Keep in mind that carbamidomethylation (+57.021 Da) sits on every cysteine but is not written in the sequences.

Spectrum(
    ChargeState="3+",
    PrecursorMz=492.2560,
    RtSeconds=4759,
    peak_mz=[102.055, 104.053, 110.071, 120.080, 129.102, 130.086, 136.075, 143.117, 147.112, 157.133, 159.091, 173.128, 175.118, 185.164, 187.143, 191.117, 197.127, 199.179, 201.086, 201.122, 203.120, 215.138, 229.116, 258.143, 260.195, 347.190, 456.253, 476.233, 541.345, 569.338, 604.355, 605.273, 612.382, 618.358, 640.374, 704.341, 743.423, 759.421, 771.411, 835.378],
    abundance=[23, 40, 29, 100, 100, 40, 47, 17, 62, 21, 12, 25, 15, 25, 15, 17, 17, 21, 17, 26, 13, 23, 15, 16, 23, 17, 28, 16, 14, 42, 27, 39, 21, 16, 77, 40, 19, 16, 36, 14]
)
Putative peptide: DRIALAMIEDAEK - high
Modified residues: none
Chemical formula: C62H107N17O22S
Theoretical neutral mass: 1473.7497 Da
Precursor mass error: -2.4 ppm
Explained intensity: 50%
Bond coverage: 6 of 12
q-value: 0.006
Peaks accounted for: 147.11 = y1, 347.19 = y3, 704.34 = y6, 835.38 = y7, 456.25 = b4, 569.34 = b5, 640.37 = b6, 771.41 = b7, 129.10 = y1-H2O, 130.09 = y1-NH3, 258.14 = y2-H2O, 541.35 = a5, 612.38 = a6, 743.42 = a7, 102.06 = imm. E, 104.05 = imm. M

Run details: Enzymatic digestion was performed using trypsin. Which instrument and fragmentation? Q Exactive Plus and HCD.